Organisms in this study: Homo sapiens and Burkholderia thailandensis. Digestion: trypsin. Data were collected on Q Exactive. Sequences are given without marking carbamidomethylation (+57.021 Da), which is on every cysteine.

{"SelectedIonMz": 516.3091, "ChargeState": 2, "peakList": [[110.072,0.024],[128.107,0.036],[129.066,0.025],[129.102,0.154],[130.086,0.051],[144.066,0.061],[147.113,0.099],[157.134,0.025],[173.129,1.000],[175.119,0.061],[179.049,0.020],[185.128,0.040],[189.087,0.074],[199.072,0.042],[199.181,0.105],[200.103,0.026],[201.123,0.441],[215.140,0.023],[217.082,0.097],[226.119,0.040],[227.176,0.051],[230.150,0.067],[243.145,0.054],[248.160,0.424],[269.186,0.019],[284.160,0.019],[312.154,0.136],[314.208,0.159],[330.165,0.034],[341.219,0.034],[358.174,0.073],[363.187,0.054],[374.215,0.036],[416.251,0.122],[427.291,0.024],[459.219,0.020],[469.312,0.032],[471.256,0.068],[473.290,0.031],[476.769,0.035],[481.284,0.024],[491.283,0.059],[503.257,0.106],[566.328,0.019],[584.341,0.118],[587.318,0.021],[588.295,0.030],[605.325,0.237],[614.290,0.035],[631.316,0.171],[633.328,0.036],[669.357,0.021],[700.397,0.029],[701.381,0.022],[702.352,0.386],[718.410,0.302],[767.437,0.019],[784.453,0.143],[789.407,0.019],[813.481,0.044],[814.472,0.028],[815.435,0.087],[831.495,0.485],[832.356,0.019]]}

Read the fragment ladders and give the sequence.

Precursor neutral mass is 1030.604 Da (m/z 516.3091, charge state 2+).

In the y series, reading runs from the C-terminus and begins at water plus a proton (19.018):
y1 147.113: +128.095 = K
y2 248.160: +101.047 = T
y3 363.187: +115.027 = D
y4 491.283: +128.096 = K
y5 605.325: +114.042 = N
y6 718.410: +113.085 = L/I
y7 831.495: +113.085 = L/I
Whole peptide (MH+) minus the last y ion: 200.12 = maybe L/I + S, or T + V; order not shown

From the N-terminus, the b series, with one proton (1.007) as its origin:
b2 201.123: +200.116 = maybe L/I + S, or T + V; order not shown
b3 314.208: +113.085 = L/I
b4 427.291: +113.083 = L/I
b? 784.453: +357.162 = an open gap
Between the last b ion and the whole peptide (MH+ - H2O): 229.15 = maybe K + T; order not shown

Putting the steps together: {200.116}LLNKDTK. This is not a full sequence. Any L could be I.

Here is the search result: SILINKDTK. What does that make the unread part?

200.116: SI, 200.116 by calculation
Peptide mass: 1030.602 Da (calculated).

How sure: near certain
Fragment annotation: y1 (147.113), y2 (248.160), y3 (363.187), y4 (491.283), y5 (605.325), y6 (718.410), y7 (831.495), y7++ (416.251), b2 (201.123), b3 (314.208), b4 (427.291), b7 (784.453), y1-H2O (129.102), y1-NH3 (130.086), y2-H2O (230.150), y5-H2O (587.318), y5-NH3 (588.295), y6-H2O (700.397), y6-NH3 (701.381), y7-H2O (813.481), y7-NH3 (814.472), b7-NH3 (767.437), a2 (173.129), internal DT-CO (189.087), internal DT-H2O (199.072), internal IL-CO (199.181), internal DT (217.082), internal IL (227.176), internal NK (243.145), internal LIN (341.219), internal NKD (358.174), internal NKDT (459.219), internal LINK (469.312), internal INKD (471.256)